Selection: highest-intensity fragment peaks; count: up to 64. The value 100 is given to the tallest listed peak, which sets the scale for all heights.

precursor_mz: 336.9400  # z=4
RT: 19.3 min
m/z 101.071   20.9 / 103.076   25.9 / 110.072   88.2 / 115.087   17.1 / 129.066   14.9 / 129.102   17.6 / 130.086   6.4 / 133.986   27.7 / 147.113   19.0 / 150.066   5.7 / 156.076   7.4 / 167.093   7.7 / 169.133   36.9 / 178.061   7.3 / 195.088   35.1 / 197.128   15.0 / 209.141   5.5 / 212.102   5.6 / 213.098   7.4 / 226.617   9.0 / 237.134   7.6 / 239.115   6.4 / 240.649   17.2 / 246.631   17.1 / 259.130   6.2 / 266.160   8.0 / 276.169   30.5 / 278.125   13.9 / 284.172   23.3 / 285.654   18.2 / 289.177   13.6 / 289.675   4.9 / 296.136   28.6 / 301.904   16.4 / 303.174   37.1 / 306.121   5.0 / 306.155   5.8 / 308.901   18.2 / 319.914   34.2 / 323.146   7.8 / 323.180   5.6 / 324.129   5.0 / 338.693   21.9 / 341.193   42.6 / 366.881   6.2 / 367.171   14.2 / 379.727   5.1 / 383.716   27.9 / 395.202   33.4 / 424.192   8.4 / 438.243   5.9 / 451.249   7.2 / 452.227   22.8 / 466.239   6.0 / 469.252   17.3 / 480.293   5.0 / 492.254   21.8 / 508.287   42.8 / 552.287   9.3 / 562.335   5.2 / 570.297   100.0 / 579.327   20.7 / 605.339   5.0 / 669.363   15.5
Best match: AGTHVLPVTQGHK [99%]
Modified residues: none | Bond coverage: 10 of 12 | Protein match: Alpha-2-macroglobulin-P (A2m, Q6GQT1) | Species: Mus musculus | Observed mass: 1343.731 Da | Order not fixed by the main ion series: A1-G2, T3-H4
Fragment assignments: y5 = 570.297, imm H = 110.072, y3 = 341.193, internal-PV-CO = 169.133, internal-GH = 195.088, internal-GTHV = 395.202, internal-GTH = 296.136, y7²⁺ = 383.716, y2 = 284.172, y4-NH3 = 452.227, b7²⁺ = 338.693, a2 = 101.071, b6 = 579.327, y1 = 147.113, y5²⁺ = 285.654, y1-H2O = 129.102, y4 = 469.252, y6 = 669.363, internal-PV = 197.128, b2 = 129.066, b4 = 367.171, internal-GTH-H2O = 278.125, y5-H2O = 552.287, y4-NH3²⁺ = 226.617, internal-TQGH = 424.192, y2-H2O = 266.160, internal-QGH = 323.146, internal-GH-CO = 167.093, internal-HV = 237.134, internal-TH = 239.115, y1-NH3 = 130.086, b5 = 466.239, a5 = 438.243, b3-H2O = 212.102, internal-HV-CO = 209.141

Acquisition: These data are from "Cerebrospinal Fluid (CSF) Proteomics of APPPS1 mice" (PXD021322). The sample under study is from Mus musculus. 5 µL CSF denatured in urea/thiourea, reduced with DTT, alkylated with IAA, digested with LysC and trypsin, desalted on C18 StageTips; label-free 270 min nanoLC on 50 cm PepMap C18, Q Exactive top-10 DDA, two technical replicates. Sample details: material: cerebrospinal fluid; time: adult. Enzymatic digestion was performed using trypsin. Mass spectrometer Q Exactive, fragmentation HCD.